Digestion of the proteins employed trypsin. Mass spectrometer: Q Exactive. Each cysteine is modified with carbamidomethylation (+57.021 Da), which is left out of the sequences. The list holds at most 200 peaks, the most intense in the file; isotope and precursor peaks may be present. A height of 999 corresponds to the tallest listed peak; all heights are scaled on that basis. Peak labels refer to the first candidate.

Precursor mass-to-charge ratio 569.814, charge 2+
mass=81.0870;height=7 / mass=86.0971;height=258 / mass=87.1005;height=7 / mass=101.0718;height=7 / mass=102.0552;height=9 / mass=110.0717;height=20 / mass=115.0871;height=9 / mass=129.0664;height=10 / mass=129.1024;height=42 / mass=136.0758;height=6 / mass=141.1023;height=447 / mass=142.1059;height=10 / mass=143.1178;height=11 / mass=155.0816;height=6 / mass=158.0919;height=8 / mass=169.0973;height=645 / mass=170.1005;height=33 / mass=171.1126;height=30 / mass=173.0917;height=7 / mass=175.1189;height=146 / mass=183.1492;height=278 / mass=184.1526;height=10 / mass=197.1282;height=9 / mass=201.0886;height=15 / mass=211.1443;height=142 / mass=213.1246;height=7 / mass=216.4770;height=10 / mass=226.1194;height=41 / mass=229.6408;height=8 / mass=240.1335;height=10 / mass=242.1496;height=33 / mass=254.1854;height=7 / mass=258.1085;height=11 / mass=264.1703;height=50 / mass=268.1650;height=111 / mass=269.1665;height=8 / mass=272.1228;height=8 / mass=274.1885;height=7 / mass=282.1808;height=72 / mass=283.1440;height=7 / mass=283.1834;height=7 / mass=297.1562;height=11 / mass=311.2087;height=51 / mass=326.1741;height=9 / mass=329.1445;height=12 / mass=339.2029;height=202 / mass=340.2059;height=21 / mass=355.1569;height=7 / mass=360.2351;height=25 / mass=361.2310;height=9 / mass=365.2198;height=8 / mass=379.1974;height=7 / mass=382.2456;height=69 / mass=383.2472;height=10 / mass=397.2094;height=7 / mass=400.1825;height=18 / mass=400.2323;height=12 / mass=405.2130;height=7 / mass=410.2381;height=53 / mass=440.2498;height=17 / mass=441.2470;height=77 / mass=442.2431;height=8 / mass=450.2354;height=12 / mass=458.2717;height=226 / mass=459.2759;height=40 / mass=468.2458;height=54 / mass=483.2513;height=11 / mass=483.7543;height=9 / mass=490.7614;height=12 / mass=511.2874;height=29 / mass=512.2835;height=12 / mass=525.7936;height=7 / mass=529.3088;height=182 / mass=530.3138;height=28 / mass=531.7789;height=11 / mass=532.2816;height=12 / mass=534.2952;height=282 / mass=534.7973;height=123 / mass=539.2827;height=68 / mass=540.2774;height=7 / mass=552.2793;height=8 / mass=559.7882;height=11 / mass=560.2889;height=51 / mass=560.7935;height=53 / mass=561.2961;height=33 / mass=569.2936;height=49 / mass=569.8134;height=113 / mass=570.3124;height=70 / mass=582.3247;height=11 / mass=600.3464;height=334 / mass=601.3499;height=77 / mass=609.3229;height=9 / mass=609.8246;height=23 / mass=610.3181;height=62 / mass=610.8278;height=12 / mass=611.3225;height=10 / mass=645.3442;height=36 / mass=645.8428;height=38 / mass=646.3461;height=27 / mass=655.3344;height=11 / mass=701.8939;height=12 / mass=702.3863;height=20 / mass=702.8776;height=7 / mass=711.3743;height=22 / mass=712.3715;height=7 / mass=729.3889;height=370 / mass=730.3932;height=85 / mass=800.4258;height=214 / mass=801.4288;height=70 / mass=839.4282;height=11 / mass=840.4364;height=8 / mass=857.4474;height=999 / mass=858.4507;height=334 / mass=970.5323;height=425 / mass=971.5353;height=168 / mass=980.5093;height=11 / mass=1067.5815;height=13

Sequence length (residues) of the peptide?
12 residues in total.

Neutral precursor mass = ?
Mass (neutral) 1137.613 Da, computed as (m/z − 1.00728) × 2.

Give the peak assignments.
y1 175.1189, y2 274.1885, y4 458.2717, y5 529.3088, y6 600.3464, y7 729.3889, y8 800.4258, y9 857.4474, y10 970.5323, y11 1067.5815, y11^2 534.2952, b2 169.0973, b3 282.1808, b4 339.2029, b5 410.2381, b6 539.2827, b7 610.3181, y1-NH3 158.0919, y4-NH3 441.2470, y5-NH3 512.2835, y7-H2O 711.3743, b3-H2O 264.1703, a2 141.1023, a3 254.1854, a4 311.2087, a5 382.2456, a6 511.2874, a7 582.3247, p^2 569.8134, int(GA-CO) 101.0718, int(GA) 129.0664, int(LG-CO) 143.1178, int(LG) 171.1126, int(AE-CO) 173.0917, int(PL-CO) 183.1492, int(AE) 201.0886, int(PL) 211.1443, int(AAP) 240.1335, int(LGA) 242.1496, int(GAE) 258.1085, int(PLG) 268.1650, int(AEA) 272.1228, int(GAEA) 329.1445, int(PLGAE) 468.2458, imm(L/I) 86.0971, imm(E) 102.0552, imm(L/I)+i 87.1005, a2+i 142.1059, b2+i 170.1005, int(PL-CO)+i 184.1526, int(PLG)+i 269.1665, b3+i 283.1834, b4+i 340.2059, a5+i 383.2472, y4+i 459.2759, y5+i 530.3138, y11^2+i 534.7973, p^2+i 570.3124, y6+i 601.3499, b7+i 611.3225, y7-H2O+i 712.3715, y7+i 730.3932, y8+i 801.4288, y9+i 858.4507, y10+i 971.5353

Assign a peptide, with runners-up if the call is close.
APLGAEAAPSVR
Confidence in the match: high, 99%

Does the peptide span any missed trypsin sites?
None were missed.

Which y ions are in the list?
y1, y2, y4, y5, y6, y7, y8, y9, y10 and y11.